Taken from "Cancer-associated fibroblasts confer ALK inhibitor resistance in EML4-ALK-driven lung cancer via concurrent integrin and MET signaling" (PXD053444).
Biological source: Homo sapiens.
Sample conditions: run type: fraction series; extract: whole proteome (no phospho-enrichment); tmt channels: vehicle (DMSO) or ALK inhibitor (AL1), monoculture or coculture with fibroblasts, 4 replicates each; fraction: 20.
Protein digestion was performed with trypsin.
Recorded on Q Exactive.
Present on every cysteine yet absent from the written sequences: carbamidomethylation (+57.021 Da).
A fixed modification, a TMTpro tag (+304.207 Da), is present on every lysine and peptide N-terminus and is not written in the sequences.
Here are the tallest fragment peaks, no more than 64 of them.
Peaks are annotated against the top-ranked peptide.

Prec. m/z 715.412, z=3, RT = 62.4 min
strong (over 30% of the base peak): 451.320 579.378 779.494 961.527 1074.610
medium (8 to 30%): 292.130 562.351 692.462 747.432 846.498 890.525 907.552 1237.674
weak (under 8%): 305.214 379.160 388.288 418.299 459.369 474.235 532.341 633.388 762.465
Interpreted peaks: 451.320 = y1 +K, 579.378 = y2 +Q, 692.462 = y3 +L, 779.494 = y4 +S, 907.552 = y5 +Q, 418.299 = b1 +L, 532.341 = b2 +N, 633.388 = b3 +T, 747.432 = b4 +N, 846.498 = b5 +V, 961.527 = b6 +D, 1074.610 = b7 +L, 1237.674 = b8 +Y, 562.351 = y2-NH3, 762.465 = y4-NH3, 890.525 = y5-NH3, 292.130 = int YQ, 379.160 = int YQS, 305.214 = tag ion
Ranking:
  LNTNVDLYQSLQK	99%
PTMs: only the fixed ones
Calculated monoisotopic mass: 2143.2134 Da
Explained intensity: 98%
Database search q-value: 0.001
From protein: Mitochondrial intermediate peptidase (MIPEP, Q99797)
Taxon: Homo sapiens